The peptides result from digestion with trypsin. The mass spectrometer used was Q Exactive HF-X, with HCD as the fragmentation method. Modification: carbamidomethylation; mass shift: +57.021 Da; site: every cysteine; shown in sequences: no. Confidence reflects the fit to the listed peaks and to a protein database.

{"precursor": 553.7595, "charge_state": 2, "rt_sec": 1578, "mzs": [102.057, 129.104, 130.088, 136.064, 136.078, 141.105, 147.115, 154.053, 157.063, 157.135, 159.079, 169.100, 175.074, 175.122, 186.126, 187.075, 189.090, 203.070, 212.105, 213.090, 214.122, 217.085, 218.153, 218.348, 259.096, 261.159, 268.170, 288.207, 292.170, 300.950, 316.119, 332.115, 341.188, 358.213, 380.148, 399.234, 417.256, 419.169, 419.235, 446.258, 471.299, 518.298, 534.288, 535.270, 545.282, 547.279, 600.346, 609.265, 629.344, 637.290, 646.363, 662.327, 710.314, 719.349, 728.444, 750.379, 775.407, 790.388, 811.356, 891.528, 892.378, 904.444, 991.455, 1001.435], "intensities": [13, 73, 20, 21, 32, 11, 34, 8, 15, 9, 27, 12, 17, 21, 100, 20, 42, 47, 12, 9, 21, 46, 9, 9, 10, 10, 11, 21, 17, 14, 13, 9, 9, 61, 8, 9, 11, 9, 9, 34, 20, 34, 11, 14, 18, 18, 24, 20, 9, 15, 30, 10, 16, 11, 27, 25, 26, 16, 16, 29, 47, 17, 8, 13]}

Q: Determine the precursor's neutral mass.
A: Computed: 1105.504 Da. Method: (m/z − 1.00728) × 2.

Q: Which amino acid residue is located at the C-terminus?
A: The residue is arginine (R).

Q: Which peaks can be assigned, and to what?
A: 102.057 (imm(E)); 175.074 (a2); 175.122 (y1); 203.070 (b2); 288.207 (y2); 332.115 (b3); 417.256 (y3); 518.298 (y4); 646.363 (y5); 775.407 (y6); 904.444 (y7)

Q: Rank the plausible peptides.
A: SDEEQTEIR, probability 99%

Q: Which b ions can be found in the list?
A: b2 and b3.

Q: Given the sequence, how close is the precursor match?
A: +14.2 ppm, based on a calculated m/z of 553.7516.

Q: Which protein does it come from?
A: Small ribosomal subunit biogenesis GTPase RsgA (rsgA, A0A1D2LHF2, Brochothrix thermosphacta), residues 119 to 127.

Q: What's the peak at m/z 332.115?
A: m/z 332.115 represents b3, namely the first 3 residues (SDE), charge 1+.